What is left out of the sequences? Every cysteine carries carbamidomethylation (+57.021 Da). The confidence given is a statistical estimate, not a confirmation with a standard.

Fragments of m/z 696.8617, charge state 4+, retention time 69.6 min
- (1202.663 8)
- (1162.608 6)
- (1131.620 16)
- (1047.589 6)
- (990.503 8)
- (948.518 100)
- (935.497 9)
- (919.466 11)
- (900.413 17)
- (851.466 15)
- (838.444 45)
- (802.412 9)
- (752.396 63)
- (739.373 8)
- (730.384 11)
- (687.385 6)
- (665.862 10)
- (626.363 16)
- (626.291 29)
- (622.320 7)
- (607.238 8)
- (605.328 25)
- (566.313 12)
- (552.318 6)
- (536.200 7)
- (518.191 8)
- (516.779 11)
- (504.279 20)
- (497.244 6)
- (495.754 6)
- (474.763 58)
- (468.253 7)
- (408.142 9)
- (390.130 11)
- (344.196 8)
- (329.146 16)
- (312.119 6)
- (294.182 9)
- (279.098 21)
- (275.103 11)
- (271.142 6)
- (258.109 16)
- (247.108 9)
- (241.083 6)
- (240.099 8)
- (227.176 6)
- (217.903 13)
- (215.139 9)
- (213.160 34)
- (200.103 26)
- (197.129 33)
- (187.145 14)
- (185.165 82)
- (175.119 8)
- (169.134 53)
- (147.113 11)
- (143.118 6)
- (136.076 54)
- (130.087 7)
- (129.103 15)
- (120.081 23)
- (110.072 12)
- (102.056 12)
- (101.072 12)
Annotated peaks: {"y1 +K": 147.113, "y3 +K[GG]D": 504.279, "y4 +T": 605.328, "y5 +F": 752.396, "y6 +V": 851.466, "y7 +P": 948.518, "y7^2": 474.763, "y8 +V": 1047.589, "y9 +D": 1162.608, "b2 +VI": 213.160, "b5 +EQR": 626.363, "b7 +PD": 838.444, "b8 +P": 935.497, "b8^2": 468.253, "b9^2 +P": 516.779, "b10 +V": 1131.620, "b10^2": 566.313, "b11 +A": 1202.663, "b12^2 +Q": 665.862, "b13^2 +E": 730.384, "y1-18": 129.103, "y1-17": 130.087, "a2": 185.165, "int. PV-28": 169.134, "int. PV": 197.129, "int. AQ": 200.103, "int. EQ-18": 240.099, "int. EQ": 258.109, "int. YD": 279.098, "int. PPV": 294.182, "int. AQE": 329.146, "int. TK[GG]": 344.196, "int. EYD-18": 390.130, "int. EYD": 408.142, "int. QRPD": 497.244, "int. QEYD": 536.200, "int. PPVAQE": 622.320, "int. PVFTK[GG]": 687.385, "int. PVFTK[GG]D": 802.412, "immonium Q": 101.072, "immonium E": 102.056, "immonium F": 120.081, "immonium Y": 136.076}
Candidates:
1. VIEQRPDPPVAQEYDVPVFTK[GG]DK, 99%
Formula: C125H194N32O40
Calculated monoisotopic mass: 2783.4130 Da
Precursor error: +1.7 ppm
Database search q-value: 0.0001
Species: Homo sapiens
Precursor neutral mass: 2783.418 Da

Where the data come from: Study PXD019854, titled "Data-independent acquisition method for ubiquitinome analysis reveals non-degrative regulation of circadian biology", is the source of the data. Sampled organism(s): Homo sapiens. The sample: strain: U2OS; material: cells; treatment: MG132 (proteasome inhibitor); dose: 10 µM; time: 4 h; medium: DMEM with 10% fetal bovine serum; extract: diGly (K-ε-GG) antibody enrichment; fraction: pool P2. Proteins were proteolysed with trypsin. Instrument: Q Exactive, HCD.